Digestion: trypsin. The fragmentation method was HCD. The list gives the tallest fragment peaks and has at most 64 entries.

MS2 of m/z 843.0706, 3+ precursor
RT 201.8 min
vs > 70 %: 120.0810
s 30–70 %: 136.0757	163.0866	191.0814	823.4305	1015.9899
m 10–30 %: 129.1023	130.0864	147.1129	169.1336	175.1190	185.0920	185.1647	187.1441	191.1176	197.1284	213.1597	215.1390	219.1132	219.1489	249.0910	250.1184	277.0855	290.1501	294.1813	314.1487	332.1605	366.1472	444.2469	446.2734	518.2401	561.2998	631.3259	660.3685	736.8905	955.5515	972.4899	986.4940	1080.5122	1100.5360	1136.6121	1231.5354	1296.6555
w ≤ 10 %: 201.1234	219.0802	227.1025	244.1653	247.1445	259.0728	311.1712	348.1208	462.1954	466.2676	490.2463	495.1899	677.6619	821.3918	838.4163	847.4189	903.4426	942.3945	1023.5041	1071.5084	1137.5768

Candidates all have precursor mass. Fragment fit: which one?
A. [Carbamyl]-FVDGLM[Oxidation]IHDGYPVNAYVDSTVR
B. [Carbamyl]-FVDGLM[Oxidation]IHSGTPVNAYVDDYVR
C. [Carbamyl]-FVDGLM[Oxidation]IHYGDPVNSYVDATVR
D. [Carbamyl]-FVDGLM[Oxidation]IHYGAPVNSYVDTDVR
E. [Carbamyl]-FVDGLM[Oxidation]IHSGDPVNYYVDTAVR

Option E.

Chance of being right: 0.90
Peak assignments: 120.0810 [F immonium], 136.0757 [Y immonium], 163.0866 [a1], 169.1336 [internal-PV-CO], 175.1190 [y1], 191.0814 [b1], 197.1284 [internal-PV], 290.1501 [b2], 311.1712 [internal-PVN], 446.2734 [y4], 462.1954 [b4], 561.2998 [y5], 660.3685 [y6], 823.4305 [y7], 903.4426 [y16++], 986.4940 [y8], 1100.5360 [y9], 1231.5354 [b11], 1296.6555 [y11]